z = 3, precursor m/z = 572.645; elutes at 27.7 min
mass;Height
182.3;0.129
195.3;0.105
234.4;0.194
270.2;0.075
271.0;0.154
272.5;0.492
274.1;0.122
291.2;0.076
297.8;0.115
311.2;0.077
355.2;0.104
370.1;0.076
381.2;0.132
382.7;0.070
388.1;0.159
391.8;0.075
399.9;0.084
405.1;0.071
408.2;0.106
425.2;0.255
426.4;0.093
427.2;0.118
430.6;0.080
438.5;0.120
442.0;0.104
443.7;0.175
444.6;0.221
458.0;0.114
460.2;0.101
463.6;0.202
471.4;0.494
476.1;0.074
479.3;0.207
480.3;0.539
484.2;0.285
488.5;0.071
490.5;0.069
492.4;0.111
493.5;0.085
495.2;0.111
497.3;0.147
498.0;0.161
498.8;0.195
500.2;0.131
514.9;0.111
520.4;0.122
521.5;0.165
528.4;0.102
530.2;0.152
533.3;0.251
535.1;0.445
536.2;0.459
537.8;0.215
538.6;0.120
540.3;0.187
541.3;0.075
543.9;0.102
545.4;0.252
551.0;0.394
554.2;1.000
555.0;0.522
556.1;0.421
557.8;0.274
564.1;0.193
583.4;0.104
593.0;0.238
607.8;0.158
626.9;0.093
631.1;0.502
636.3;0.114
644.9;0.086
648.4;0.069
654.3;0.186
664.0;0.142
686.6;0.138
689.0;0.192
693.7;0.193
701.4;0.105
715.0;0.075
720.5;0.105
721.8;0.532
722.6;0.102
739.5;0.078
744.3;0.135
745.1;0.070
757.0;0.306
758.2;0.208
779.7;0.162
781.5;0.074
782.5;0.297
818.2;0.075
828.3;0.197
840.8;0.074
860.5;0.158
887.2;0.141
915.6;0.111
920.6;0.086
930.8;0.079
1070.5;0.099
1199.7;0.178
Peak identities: 274.1: y2, 476.1: y4, 533.3: y5, 444.6: y8++, 480.3: y9++, 460.2: b4, 828.3: b8, 471.4: b9++, 535.1: b10++, 721.8: b14++
Top candidate: MEKAALLALQNGSDVR (confidence 99%)
Modifications: none
Formula: C72H126N22O24S
Monoisotopic mass: 1714.9036 Da
Backbone bonds with an ion: 8 of 15
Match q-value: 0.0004
Protein match: Phosphomannomutase (C8U37_10129, A0A2T5IQT0)
Observed mass: 1714.913 Da
Order not shown by the fragments: M1-A4, A5-L7, S13-D14, V15-R16

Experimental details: The biological source of the sample is Trichococcus patagoniensis. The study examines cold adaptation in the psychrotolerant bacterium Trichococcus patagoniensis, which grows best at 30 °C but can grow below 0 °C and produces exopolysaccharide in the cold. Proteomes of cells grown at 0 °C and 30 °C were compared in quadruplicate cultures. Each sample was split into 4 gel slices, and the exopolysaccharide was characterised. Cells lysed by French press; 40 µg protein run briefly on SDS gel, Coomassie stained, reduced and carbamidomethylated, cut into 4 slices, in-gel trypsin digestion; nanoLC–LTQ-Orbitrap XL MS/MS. Conditions of this sample: strain: DSM 18806T; material: cells; treatment: growth at 0 °C; extract: French press lysate, in-gel tryptic digest; fraction: gel slice b. enzyme=trypsin. Fragmentation | CID. Fragment m/z values are accurate only to about 0.5.